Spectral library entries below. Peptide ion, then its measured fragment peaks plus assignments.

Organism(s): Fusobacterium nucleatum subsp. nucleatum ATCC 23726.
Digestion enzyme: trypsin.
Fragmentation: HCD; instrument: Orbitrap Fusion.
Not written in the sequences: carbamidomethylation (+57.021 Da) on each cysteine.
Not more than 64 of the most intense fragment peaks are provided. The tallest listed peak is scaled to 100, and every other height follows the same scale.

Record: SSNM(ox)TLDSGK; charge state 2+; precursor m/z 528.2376
102.0550	31	?
129.0660	25	?
129.1023	53	y1-H2O
130.0862	20	y1-NH3
136.0759	21	?
147.0764	63	a2
147.1129	29	y1
149.1370	16	?
149.1492	20	?
149.1553	36	?
149.1620	50	?
149.1683	80	?
149.1756	100	?
149.1821	47	?
149.1888	44	?
149.1953	24	?
149.2011	17	?
149.2072	18	?
149.2135	16	?
155.0820	19	?
173.0922	65	?
173.4478	27	?
173.4571	43	?
175.0715	26	b2
175.1189	17	?
201.0874	35	?
204.1344	67	y2
215.1393	15	?
216.0976	14	?
219.1139	37	?
247.1113	22	?
255.1460	23	?
259.0751	19	?
262.0860	22	?
272.1724	33	?
277.0858	18	?
283.1118	43	?
289.1164	20	b3
291.1669	92	y3
305.1828	25	?
348.1234	24	?
392.2154	26	?
395.2090	15	?
406.1942	68	y4
492.8430	37	?
495.2524	17	?
496.7630	17	?
500.2585	60	?
510.8548	14	?
519.2778	56	y5
602.3145	27	y6-H2O
607.3070	48	?
615.2870	56	?
620.3264	88	y6
703.3609	23	y7-CH4SO
706.3760	32	?
744.3287	72	?
767.3598	29	y7
789.4109	18	?
817.4059	29	y8-CH4SO
853.4150	16	?
881.4026	27	y8
907.3920	19	?
917.3766	37	?
Posterior probability: 99%